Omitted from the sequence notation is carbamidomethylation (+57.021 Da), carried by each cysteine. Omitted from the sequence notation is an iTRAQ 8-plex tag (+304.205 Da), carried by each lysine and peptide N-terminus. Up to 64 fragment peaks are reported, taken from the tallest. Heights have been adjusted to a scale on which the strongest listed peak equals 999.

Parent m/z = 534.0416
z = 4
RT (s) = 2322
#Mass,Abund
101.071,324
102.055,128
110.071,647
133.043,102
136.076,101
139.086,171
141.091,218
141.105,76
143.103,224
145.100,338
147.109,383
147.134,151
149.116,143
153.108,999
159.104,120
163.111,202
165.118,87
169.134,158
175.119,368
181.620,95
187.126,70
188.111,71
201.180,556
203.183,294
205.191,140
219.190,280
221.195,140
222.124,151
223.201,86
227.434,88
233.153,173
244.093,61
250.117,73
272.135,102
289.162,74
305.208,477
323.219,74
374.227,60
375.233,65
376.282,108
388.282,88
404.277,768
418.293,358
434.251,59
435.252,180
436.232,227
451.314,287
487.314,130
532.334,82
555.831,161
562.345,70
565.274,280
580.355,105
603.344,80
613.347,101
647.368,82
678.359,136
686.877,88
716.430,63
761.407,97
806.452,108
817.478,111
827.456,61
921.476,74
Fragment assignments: 404.277: b1, 175.119: y1, 101.071: immonium Q, 565.274: y4, 436.232: y3, 555.831: y6(2+), 678.359: y5, 102.055: immonium E, 376.282: a1, 272.135: y2-NH3, 613.347: y7(2+), 761.407: b4, 686.877: y8(2+), 532.334: b2, 647.368: b3, 289.162: y2
Putative IDs:
  VQDNFDKIEFNR [0.99]
Formula: C81[13C]14H149N25[15N]2O28 | Precursor mass error: -4.8 ppm | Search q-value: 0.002 | Source protein: Switch-associated protein 70 (SWAP70, A0A452DMG1) | Location: 81-92 | Taxon: Capra hircus

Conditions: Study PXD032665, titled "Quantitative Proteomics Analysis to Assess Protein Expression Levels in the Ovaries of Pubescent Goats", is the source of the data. organism=Capra hircus. Recorded for this sample: strain: Anhui white goat; material: ovary; itraq mix: prepubertal and pubertal ovaries. Proteolysis: trypsin. Mass spectrometer: Q Exactive HF.